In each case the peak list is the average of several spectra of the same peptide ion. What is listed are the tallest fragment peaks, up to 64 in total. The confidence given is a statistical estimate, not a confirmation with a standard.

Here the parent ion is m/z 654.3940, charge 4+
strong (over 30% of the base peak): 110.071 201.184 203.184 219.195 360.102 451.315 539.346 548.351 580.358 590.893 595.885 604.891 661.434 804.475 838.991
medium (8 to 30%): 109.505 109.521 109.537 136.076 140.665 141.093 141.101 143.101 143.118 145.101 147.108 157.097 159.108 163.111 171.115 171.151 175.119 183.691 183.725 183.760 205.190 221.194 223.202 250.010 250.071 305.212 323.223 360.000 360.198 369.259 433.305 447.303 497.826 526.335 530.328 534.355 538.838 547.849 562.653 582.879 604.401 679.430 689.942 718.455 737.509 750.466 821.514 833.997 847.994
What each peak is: 143.12 -> internal IG-CO, 157.10 -> internal GV, 171.12 -> internal IG, 305.21 -> intact tag, 369.26 -> b1++, 433.31 -> y1-H2O, 447.30 -> b3++, 451.32 -> y1, 497.83 -> b4++, 539.35 -> b5-H2O++, 548.35 -> b5++, 580.36 -> y2, 595.89 -> b6-H2O++, 604.89 -> b6++, 661.43 -> b7++, 679.43 -> y3, 689.94 -> b8++, 718.46 -> b9++, 737.51 -> b1, 750.47 -> y4, 804.48 -> b11++, 838.99 -> b12-H2O++, 847.99 -> b12++
Suggested sequence: (itraq8)-K(itraq8)GVTTIIGGGDSVAAVEK(itraq8) [99%]
Modifications: an iTRAQ 8-plex tag on the N-terminus, an iTRAQ 8-plex tag on K1 and an iTRAQ 8-plex tag on K18
Chemical formula: C94[13C]21H200N29[15N]3O35
Calculated mass: 2613.5469 Da
Matched intensity: 47%
Cleavages seen: 14 of 17
Residues the ladder does not order: G2-V3, G10-D11, V13-A14

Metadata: Organism: Arabidopsis thaliana. Fragmentation: HCD.